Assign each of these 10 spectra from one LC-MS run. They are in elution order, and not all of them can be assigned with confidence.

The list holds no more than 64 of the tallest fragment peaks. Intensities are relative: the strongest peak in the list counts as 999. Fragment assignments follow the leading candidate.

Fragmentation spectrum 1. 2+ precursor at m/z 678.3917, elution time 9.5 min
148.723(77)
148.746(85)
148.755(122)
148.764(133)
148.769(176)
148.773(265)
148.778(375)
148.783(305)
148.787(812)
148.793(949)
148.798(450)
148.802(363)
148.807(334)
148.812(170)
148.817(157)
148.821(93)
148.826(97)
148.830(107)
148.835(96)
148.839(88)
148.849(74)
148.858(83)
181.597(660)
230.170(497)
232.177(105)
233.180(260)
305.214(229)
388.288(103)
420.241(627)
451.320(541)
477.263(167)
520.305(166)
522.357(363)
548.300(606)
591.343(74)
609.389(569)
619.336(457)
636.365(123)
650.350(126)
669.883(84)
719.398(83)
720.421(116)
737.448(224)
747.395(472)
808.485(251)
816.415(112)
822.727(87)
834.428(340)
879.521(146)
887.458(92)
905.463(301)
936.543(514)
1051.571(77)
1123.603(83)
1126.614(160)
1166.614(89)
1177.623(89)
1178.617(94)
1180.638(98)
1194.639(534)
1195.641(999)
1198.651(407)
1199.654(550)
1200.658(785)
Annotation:
intact tag	305.214
b1	420.241
y1	451.320
b2	477.263
a3	520.305
y2	522.357
b3	548.300
a4	591.343
y3	609.389
b4	619.336
parent-NH3++	669.883
a5	719.398
y4-NH3	720.421
y4	737.448
b5	747.395
y5	808.485
b6-H2O	816.415
b6	834.428
y6	879.521
b7-H2O	887.458
b7	905.463
y7	936.543
Suggested sequence: [+304.2071]-DGAAQSAK[+304.2071], 99%
Elemental formula: C45[13C]14H100N12[15N]4O19 | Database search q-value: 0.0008

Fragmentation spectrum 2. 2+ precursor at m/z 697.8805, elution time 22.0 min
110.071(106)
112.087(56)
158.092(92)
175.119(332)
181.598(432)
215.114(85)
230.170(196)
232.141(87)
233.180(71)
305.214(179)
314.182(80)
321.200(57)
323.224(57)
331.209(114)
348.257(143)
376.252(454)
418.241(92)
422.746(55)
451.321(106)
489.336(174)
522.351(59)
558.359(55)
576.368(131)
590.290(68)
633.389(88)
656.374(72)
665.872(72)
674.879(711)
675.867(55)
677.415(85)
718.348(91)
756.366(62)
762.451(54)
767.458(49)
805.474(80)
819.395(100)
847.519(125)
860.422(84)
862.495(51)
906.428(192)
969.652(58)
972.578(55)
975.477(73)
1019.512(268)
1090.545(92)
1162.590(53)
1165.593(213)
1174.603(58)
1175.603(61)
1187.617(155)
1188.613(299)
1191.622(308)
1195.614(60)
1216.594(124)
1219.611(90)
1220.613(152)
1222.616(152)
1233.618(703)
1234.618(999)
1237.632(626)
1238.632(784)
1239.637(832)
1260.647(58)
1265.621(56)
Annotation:
imm(R-NH3)	112.087
y1-NH3	158.092
y1	175.119
y2-NH3	215.114
y2	232.141
intact tag	305.214
y3-NH3	314.182
y3	331.209
a1	348.257
b1	376.252
y4	418.241
b2	489.336
b3-H2O	558.359
b3	576.368
y6	590.290
b4	677.415
y7	718.348
b5	805.474
y8	819.395
b6	862.495
y9	906.428
y10	1019.512
Suggested sequence: [+304.2071]-ALSTQGS[+27.9949]SVGR, 75%; else [+304.2071]-ALSTQGSS[+27.9949]VGR, 10%

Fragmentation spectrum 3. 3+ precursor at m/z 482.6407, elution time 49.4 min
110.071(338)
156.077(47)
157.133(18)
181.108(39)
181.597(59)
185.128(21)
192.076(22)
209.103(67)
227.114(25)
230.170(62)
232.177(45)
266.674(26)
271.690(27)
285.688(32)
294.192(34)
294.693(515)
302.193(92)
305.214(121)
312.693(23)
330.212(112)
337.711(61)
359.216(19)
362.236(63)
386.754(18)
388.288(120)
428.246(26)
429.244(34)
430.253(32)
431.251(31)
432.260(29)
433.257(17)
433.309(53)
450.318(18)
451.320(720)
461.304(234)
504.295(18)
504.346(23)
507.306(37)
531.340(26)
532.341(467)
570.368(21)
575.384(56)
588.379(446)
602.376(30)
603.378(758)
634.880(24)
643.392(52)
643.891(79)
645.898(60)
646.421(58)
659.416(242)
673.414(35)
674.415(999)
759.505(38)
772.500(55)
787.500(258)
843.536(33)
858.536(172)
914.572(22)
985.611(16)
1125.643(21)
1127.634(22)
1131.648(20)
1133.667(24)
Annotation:
imm(H)	110.071
internal-AL-CO	157.133
internal-AH-CO	181.108
internal-AL	185.128
internal-AH	209.103
y2++	294.693
intact tag	305.214
y3++	330.212
b1	362.236
y4++	386.754
a2	433.309
y1	451.320
b2	461.304
a3	504.346
b3	532.341
y2-H2O	570.368
a4	575.384
y2	588.379
b4	603.378
a5	646.421
y3	659.416
b5	674.415
a6	759.505
y4	772.500
b6	787.500
y5	843.536
b7	858.536
y6	914.572
y7	985.611
Suggested sequence: [+304.2071]-GVAAALAHK[+304.2071], 99%
Elemental formula: C53[13C]14H114N14[15N]4O16 | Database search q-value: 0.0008 | Specificity: one end was not made by the enzyme

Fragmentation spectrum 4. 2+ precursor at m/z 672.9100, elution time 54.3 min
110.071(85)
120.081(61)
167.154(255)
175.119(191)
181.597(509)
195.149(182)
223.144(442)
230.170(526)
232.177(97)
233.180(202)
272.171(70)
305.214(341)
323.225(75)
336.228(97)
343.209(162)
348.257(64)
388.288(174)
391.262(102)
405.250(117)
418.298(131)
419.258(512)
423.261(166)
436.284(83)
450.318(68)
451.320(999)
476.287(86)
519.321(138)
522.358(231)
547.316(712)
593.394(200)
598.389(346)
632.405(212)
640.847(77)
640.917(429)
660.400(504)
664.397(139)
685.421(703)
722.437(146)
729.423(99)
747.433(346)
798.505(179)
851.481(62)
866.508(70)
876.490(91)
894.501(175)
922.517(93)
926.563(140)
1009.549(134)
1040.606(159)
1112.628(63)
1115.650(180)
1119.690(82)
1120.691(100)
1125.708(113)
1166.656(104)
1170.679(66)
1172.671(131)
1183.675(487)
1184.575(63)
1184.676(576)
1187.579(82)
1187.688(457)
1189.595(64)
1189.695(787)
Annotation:
imm(F)	120.081
intact tag	305.214
a2	391.262
b2	419.258
y1	451.320
a3	519.321
b3	547.316
y2	598.389
a4	632.405
b4	660.400
parent-NH3++	664.397
y3	685.421
b5-H2O	729.423
b5	747.433
y4	798.505
a6	866.508
b6-H2O	876.490
b6	894.501
y5	926.563
Suggested sequence: [+304.2071]-GGQLSFK[+304.2071], 99%
Elemental formula: C49[13C]14H103N11[15N]4O16 | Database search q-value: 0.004 | Specificity: one end was not made by the enzyme

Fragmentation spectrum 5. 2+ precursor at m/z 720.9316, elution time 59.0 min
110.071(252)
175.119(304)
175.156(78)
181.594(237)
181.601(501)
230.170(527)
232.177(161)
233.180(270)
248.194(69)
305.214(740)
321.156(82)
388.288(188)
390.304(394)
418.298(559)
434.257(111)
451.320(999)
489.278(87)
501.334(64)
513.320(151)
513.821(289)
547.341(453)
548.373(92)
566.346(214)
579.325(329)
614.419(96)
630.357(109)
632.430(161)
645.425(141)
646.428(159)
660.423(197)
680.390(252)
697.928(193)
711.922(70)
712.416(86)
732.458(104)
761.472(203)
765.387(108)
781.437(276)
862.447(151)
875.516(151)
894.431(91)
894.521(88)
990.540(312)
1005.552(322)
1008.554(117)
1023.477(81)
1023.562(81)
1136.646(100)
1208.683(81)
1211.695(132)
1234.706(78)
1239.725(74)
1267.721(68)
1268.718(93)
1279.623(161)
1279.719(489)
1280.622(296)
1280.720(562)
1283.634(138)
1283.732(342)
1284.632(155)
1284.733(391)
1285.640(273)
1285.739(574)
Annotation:
intact tag	305.214
a1	390.304
b1	418.298
y1	451.320
b2	547.341
y2	566.346
a3	632.430
b3	660.423
y3	680.390
parent-H2O++	711.922
parent-NH3++	712.416
b4	761.472
y4	781.437
b5	875.516
y5	894.521
b6	990.540
y6-H2O	1005.552
y6	1023.562
Suggested sequence: [+304.2071]-IT[+27.9949]ITNDK[+304.2071], 90%
Elemental formula: C51[13C]14H111N11[15N]4O20 | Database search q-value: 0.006

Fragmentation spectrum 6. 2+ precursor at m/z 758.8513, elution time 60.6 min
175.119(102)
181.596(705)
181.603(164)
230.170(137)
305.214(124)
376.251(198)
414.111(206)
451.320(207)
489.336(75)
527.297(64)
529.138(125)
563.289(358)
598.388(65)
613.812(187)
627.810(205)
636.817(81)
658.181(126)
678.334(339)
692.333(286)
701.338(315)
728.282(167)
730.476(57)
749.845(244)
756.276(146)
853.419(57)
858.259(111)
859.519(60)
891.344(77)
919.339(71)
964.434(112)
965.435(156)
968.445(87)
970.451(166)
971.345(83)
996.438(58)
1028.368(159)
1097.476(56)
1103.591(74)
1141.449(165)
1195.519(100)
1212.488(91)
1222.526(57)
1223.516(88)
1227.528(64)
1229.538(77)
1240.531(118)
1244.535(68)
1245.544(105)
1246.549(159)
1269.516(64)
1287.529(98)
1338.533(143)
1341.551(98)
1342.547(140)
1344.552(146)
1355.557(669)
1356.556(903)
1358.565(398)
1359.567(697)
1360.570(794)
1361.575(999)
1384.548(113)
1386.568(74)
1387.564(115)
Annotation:
intact tag	305.214
b1	376.251
y3	414.111
b2	489.336
y4	529.138
y5	658.181
b5	730.476
parent-H2O++	749.845
y7	858.259
b6	859.519
y8	971.345
y9	1028.368
b8	1103.591
y10	1141.449
Suggested sequence: [+304.2071]-ALGLAEEDEED and a sodium ion in place of a proton (+21.982 Da), position not fixed by the fragments, 40%

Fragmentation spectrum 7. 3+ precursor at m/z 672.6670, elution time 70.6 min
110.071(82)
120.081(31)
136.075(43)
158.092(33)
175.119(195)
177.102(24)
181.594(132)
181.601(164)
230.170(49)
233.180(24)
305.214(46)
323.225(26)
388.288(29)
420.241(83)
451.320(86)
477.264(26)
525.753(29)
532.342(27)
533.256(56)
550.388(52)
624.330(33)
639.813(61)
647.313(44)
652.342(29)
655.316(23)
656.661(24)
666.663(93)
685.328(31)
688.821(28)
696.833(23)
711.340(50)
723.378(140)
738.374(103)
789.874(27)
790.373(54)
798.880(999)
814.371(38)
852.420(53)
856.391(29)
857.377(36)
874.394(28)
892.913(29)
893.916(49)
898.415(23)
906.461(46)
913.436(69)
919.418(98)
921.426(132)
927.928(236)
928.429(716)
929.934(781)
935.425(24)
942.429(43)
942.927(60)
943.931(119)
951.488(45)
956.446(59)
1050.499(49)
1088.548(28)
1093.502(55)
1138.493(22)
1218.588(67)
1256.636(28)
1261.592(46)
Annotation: none made
Suggested sequence: no confident match

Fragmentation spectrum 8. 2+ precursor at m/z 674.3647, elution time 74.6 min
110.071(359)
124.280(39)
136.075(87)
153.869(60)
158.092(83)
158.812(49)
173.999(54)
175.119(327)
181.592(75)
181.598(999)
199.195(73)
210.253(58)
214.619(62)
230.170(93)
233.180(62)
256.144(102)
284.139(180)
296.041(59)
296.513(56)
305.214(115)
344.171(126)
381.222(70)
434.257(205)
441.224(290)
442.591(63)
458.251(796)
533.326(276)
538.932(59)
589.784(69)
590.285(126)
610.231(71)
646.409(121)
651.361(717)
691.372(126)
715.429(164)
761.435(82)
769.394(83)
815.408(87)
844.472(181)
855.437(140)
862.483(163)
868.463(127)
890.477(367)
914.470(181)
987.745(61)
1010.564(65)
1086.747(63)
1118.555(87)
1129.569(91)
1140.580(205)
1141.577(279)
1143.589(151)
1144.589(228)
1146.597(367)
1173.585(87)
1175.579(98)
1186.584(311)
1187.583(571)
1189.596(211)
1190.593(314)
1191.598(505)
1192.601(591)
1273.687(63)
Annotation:
y1-NH3	158.092
y1	175.119
intact tag	305.214
y2-NH3	344.171
b1	434.257
y3-NH3	441.224
y3	458.251
b2	533.326
b3	646.409
b4	761.435
y6	815.408
a5	862.483
b5	890.477
y7	914.470
Suggested sequence: [+304.2071]-EVLS[+27.9949]EPWR, 90%
Elemental formula: C55[13C]7H95N13[15N]2O18 | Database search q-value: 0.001

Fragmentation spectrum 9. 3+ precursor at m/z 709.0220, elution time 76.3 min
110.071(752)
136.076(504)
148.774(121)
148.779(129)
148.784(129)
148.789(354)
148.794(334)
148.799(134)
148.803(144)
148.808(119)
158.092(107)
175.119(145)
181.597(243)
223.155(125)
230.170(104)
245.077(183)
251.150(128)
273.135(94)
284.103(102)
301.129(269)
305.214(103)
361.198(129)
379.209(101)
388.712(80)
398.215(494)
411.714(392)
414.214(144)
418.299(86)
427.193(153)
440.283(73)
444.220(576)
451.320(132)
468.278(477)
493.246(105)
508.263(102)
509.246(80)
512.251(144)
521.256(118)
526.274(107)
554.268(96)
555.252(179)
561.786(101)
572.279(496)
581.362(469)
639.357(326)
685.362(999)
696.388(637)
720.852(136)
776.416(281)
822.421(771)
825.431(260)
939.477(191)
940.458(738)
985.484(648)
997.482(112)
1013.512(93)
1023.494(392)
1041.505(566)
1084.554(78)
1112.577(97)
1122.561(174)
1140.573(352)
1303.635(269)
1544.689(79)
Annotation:
imm(H)	110.071
imm(Y)	136.076
y1-NH3	158.092
y1	175.119
internal-HL-CO	223.155
internal-DE	245.077
internal-HL	251.150
internal-YH-CO	273.135
internal-YH	301.129
intact tag	305.214
internal-HLQ	379.209
y7++	411.714
internal-YHL	414.214
y4-NH3	427.193
a1	440.283
y4	444.220
b1	468.278
y8++	493.246
y5-H2O	554.268
y5-NH3	555.252
y5	572.279
b2	581.362
y6	685.362
b3	696.388
b9++	720.852
y7	822.421
b4	825.431
b5	940.458
y8	985.484
a6	1013.512
b6-H2O	1023.494
b6	1041.505
y9	1084.554
a7	1112.577
b7-H2O	1122.561
b7	1140.573
b8	1303.635
y13	1544.689
Suggested sequence: [+304.2071]-YLDEDTVYHLQPS[+27.9949]GR, 85%
Elemental formula: C88[13C]7H142N22[15N]2O31 | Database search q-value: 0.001

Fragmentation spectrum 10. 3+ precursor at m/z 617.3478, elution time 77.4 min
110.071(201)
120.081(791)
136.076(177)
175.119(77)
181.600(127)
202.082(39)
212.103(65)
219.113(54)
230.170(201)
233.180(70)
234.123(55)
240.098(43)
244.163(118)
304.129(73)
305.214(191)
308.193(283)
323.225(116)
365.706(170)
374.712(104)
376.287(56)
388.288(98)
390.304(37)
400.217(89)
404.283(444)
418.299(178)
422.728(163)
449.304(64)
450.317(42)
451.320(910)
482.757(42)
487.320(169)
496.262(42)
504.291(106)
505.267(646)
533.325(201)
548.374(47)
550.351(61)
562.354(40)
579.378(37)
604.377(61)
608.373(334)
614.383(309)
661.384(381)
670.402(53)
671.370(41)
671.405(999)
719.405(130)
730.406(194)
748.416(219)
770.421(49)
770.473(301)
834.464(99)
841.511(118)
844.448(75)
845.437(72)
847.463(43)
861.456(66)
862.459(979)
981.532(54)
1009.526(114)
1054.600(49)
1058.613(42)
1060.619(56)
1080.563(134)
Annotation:
imm(F)	120.081
imm(Y)	136.076
internal-SN	202.082
internal-FA	219.113
intact tag	305.214
a1	376.287
b1	404.283
y1	451.320
b2	533.325
y2	614.383
b3	661.384
y3	671.405
b4-H2O	730.406
b4	748.416
y4	770.473
a5	834.464
y5	841.511
b5-H2O	844.448
b5-NH3	845.437
b5	862.459
a6	981.532
b6	1009.526
b7	1080.563
Suggested sequence: [+304.2071]-VT[+27.9949]QSNFAVGYK[+304.2071], 90%
Elemental formula: C72[13C]14H134N16[15N]4O24 | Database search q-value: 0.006

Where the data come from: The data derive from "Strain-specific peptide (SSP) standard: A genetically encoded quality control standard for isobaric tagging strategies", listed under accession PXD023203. The sample analysed here came from Mus musculus. Sample conditions: material: liver; mixed channels: liver from 8 mouse strains (129S1/SvImJ, A/J, C57BL/6J, CAST/EiJ, NOD/ShiLtJ, NZO/HlLtJ, PWK/PhJ, WSB/EiJ). Peptides were generated by digestion with trypsin. Acquisition: HCD on Orbitrap Eclipse.